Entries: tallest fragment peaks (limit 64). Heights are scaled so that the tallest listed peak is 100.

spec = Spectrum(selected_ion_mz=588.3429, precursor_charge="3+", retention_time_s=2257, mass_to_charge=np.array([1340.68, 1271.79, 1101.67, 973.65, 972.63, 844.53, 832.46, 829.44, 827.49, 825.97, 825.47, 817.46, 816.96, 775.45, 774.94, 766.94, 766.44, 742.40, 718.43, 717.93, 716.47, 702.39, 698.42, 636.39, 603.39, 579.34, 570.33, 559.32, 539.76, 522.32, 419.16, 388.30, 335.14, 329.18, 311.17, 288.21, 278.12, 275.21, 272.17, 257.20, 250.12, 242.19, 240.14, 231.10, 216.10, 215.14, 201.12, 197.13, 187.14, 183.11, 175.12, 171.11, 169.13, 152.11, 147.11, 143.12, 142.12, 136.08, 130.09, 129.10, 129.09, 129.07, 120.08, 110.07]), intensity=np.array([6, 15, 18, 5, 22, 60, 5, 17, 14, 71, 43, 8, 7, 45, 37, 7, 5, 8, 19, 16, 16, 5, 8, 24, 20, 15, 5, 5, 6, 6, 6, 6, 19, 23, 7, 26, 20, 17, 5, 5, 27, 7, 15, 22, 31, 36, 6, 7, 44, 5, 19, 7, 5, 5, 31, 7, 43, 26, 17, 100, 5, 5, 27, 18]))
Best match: ITNYGIEKGALSQLKK - 99%
PTMs: none
Calculated mass: 1761.9989 Da
Error: +4.5 ppm
Intensity explained: 72%
Bonds covered: 12 of 15
Protein: Keratocan (KERA, O60938)
Residues whose order the peaks leave open: G5-I6, G9-A10, S12-Q13
Matched peaks:
129.07: int GA
129.10: y1-H2O
130.09: y1-NH3
136.08: Imm-Y
143.12: int GI-CO
147.11: y1
171.11: int GI
183.11: int LS-H2O
187.14: a2
197.13: b2-H2O
201.12: int LS
215.14: b2
216.10: int TN
242.19: int LK
250.12: int NY-CO
257.20: y2-H2O
275.21: y2
278.12: int NY
311.17: b3-H2O
329.18: b3
335.14: int NYG
388.30: y3
603.39: y5
636.39: y12++
716.47: y6
717.93: y13++
718.43: y13++ isotope
766.44: y14-NH3++
766.94: y14-NH3++ isotope
774.94: y14++
816.96: y15-NH3++
817.46: y15-NH3++ isotope
825.47: y15++
825.97: y15++ isotope
827.49: y8-NH3
844.53: y8
972.63: y9
1101.67: y10
1271.79: y12

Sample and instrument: The specimen is from Homo sapiens. The digesting enzyme was trypsin. Fragmentation used: HCD.